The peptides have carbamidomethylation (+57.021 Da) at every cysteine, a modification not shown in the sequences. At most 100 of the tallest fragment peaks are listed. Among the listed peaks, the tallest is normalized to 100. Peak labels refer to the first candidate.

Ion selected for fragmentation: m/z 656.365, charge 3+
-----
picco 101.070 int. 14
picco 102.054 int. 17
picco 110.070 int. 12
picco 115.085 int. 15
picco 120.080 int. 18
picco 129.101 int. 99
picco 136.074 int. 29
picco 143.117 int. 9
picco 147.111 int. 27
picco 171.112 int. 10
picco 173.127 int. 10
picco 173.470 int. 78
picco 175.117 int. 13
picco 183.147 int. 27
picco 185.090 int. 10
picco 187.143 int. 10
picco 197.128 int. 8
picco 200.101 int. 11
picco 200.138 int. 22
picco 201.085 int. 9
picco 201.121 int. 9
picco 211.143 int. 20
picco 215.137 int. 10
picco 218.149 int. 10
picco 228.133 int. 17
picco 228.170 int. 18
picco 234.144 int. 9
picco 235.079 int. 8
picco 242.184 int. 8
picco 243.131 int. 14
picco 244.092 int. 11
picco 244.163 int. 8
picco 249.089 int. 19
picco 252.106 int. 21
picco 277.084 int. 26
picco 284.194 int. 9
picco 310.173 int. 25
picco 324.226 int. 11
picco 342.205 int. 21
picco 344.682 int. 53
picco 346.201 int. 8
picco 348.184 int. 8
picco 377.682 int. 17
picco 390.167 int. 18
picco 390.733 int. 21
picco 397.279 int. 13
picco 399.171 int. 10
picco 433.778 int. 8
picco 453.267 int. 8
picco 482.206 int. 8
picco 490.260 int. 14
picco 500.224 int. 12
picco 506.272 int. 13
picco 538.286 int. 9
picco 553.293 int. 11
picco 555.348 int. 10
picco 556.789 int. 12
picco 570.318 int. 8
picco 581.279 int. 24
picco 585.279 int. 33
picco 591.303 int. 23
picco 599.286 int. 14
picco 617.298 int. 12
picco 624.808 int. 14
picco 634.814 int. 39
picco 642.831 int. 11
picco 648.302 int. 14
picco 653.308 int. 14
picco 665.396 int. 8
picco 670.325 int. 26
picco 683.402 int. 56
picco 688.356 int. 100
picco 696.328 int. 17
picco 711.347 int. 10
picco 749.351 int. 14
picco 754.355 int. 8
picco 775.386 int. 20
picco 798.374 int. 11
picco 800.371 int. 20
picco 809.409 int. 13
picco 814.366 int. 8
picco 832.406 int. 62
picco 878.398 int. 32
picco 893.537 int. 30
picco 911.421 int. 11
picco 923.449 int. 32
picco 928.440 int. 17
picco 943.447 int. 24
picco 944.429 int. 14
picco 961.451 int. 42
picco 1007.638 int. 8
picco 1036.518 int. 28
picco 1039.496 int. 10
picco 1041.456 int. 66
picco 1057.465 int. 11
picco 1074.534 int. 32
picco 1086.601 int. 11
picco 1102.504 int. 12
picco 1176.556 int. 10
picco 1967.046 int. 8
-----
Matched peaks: y_1 at 147.11 | y_2 at 218.15 | y_3 at 346.20 | y_5 at 490.26 | y_6 at 591.30 | y_7 at 688.36 | y_7^2 at 344.68 | y_8 at 775.39 | y_9 at 832.41 | y_10 at 961.45 | y_11 at 1074.53 | y_13^2 at 642.83 | b_2 at 242.18 | b_5 at 555.35 | b_6 at 683.40 | b_6^2 at 342.21 | b_7^2 at 390.73 | b_8 at 893.54 | y_1-H2O at 129.10 | y_2-H2O at 200.14 | y_2-NH3 at 201.12 | y_10-H2O at 943.45 | y_10-NH3 at 944.43 | b_6-H2O at 665.40 | internal PLL at 324.23 | internal PLLE at 453.27 | imm Q at 101.07 | imm E at 102.05
Candidates: {"LKEALQPLLEGSPTGSQAK": "99%"}
Calculated monoisotopic mass: 1966.0735 Da
Backbone bonds with an ion: 14 of 18
Neutral mass: 1966.073 Da
Probable co-eluting peptide: NHFTVAQNEQFDEVYK (3+, m/z 656.98): b_2 at 252.11 | y_2 at 310.17 | b_3 at 399.17 | b_4 at 500.22 | y_4 at 538.29 | b_5 at 599.29 | y_5 at 653.31 | b_6 at 670.33 | y_6 at 800.37

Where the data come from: The specimen is from Labeo rohita. Experimental condition: material: intestine tissue; treatment: vehicle (PBS injection); time: 48 hours post infection. For digestion, trypsin was used. Instrument and fragmentation method: Orbitrap Fusion, HCD.